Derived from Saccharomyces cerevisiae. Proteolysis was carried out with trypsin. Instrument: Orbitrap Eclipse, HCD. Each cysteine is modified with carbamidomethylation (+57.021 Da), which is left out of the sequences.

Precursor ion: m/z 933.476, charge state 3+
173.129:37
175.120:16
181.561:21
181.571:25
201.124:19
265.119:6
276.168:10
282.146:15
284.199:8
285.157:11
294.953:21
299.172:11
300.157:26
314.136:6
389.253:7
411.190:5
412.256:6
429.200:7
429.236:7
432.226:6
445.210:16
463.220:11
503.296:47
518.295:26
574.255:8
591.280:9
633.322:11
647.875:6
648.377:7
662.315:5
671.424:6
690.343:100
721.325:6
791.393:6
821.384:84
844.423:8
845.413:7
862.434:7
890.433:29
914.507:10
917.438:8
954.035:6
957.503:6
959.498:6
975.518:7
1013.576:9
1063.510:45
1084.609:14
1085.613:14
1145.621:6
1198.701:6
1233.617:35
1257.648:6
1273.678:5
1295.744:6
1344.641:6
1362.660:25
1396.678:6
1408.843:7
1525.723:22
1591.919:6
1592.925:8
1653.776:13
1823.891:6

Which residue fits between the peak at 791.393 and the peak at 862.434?
The gap comes to 71.041. The residue that fits is alanine (A), residue mass 71.037.

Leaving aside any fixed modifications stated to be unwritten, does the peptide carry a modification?
Modified: yes (acetylation on K10 and acetylation on K14).

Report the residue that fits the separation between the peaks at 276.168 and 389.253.
The match is leucine or isoleucine (L/I): gap 113.085, residue mass 113.084.

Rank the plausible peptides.
SLLDFNTALK[Acetyl]QYEK[Acetyl]ELMGDELTR [90%]

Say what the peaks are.
173.13 -> a2 | 175.12 -> y1 | 201.12 -> b2 | 276.17 -> y2 | 282.15 -> int(EK[Acetyl]-18) | 284.20 -> int(LK[Acetyl]) | 299.17 -> int(K[Acetyl]Q) | 300.16 -> int(EK[Acetyl]) | 389.25 -> y3 | 411.19 -> int(EK[Acetyl]E-18) | 412.26 -> int(LK[Acetyl]Q) | 429.20 -> int(EK[Acetyl]E) | 429.24 -> b4 | 445.21 -> int(YEK[Acetyl]-18) | 463.22 -> int(YEK[Acetyl]) | 518.30 -> y4 | 591.28 -> int(K[Acetyl]QYE) | 633.32 -> y5 | 690.34 -> b6 | 791.39 -> b7 | 821.38 -> y7 | 844.42 -> b8-18 | 845.41 -> b8-17 | 862.43 -> b8 | 917.44 -> y8-17 | 957.50 -> b9-18 | 975.52 -> b9 | 1063.51 -> y9 | 1145.62 -> b10 | 1233.62 -> y10 | 1273.68 -> b11 | 1344.64 -> y11-18 | 1362.66 -> y11 | 1525.72 -> y12 | 1653.78 -> y13 | 1823.89 -> y14

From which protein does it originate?
26S proteasome regulatory subunit RPN6 (RPN6, Q12377), residues 310 to 332.